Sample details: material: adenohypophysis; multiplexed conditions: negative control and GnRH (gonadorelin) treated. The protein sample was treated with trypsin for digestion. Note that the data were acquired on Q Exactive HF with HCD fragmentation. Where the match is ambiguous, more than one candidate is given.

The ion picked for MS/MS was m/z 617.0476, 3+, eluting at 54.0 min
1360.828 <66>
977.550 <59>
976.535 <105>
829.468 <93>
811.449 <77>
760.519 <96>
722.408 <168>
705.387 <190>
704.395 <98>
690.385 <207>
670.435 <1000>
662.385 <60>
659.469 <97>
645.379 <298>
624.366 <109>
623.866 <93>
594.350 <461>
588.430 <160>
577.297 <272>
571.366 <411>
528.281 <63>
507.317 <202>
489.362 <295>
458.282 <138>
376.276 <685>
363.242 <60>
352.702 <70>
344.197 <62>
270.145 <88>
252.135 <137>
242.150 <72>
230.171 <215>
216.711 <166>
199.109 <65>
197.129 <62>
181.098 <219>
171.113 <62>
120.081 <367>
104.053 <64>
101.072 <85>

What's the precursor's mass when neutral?
Taking the proton mass 1.00728 off the m/z and then multiplying by 3 gives 1848.121 Da.

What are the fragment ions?
376.28 (y(1) +K(+229.16)); 489.36 (y(2) +L); 588.43 (y(3) +V); 659.47 (y(4) +A); 760.52 (y(5) +T); 645.38 (b(4)); 829.47 (b(6) +PS); 976.54 (b(7) +F); 811.45 (b(6)-H2O); 120.08 (imm. F); 230.17 (tag ion)

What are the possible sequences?
(+229.16)-NSTLPSFLTAVLK(+229.16)
Confidence: 99%

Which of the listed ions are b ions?
b4, b6 and b7.

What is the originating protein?
Huntingtin (Htt, P51111), residues 2349 to 2361.

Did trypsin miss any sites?
Count: 0.